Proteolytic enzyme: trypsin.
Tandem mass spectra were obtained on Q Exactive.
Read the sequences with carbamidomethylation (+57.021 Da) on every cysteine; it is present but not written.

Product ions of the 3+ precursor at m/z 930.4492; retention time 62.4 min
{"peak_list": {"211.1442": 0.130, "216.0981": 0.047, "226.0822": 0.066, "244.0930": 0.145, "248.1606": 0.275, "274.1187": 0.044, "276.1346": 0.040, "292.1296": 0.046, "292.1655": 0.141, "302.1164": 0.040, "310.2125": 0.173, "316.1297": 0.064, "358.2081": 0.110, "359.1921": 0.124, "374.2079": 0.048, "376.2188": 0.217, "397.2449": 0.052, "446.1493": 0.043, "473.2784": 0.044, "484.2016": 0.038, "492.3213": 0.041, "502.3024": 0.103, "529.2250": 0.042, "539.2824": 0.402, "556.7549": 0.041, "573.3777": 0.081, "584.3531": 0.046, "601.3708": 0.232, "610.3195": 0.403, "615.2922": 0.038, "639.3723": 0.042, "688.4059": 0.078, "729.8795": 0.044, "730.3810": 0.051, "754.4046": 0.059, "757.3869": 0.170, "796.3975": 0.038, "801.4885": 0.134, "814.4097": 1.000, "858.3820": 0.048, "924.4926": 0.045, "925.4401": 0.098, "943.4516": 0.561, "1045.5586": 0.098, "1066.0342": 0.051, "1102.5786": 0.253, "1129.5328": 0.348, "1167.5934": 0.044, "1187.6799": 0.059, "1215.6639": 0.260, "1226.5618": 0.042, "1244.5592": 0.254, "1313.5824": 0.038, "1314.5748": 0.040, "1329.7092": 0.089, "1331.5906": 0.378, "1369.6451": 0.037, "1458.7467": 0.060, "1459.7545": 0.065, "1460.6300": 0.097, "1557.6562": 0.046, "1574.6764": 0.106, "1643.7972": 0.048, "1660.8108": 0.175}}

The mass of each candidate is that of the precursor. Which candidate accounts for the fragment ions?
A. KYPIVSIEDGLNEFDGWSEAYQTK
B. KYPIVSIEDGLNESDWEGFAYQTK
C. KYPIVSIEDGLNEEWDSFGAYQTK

Best fit: B
The number of matched b and y ions is 18 for A, 24 for B and 19 for C.

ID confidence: near certain, 99%
Annotated peaks: internal PI at 211.1442; internal NE-CO at 216.0981; internal NE-H2O at 226.0822; internal NE at 244.0930; y2 at 248.1606; internal DW-CO at 274.1187; internal GFA at 276.1346; internal YQ at 292.1296; b2 at 292.1655; internal DW at 302.1164; internal PIV at 310.2125; internal WE at 316.1297; y3-H2O at 358.2081; y3-NH3 at 359.1921; internal YPI at 374.2079; y3 at 376.2188; internal PIVS at 397.2449; internal NESD at 446.1493; internal YPIV at 473.2784; b4 at 502.3024; y4 at 539.2824; y9-NH3++ at 556.7549; a5 at 573.3777; b5 at 601.3708; y5 at 610.3195; internal PIVSIE at 639.3723; b6 at 688.4059; b13++ at 729.8795; b13++ isotope at 730.3810; y6 at 757.3869; y7-H2O at 796.3975; b7 at 801.4885; y7 at 814.4097; y8-H2O at 925.4401; y8 at 943.4516; b9 at 1045.5586; b10 at 1102.5786; y9 at 1129.5328; a11 at 1187.6799; b11 at 1215.6639; y10 at 1244.5592; y11-H2O at 1313.5824; y11-NH3 at 1314.5748; b12 at 1329.7092; y11 at 1331.5906; b13 at 1458.7467; b13 isotope at 1459.7545; y12 at 1460.6300; y13-NH3 at 1557.6562; y13 at 1574.6764; b15 at 1660.8108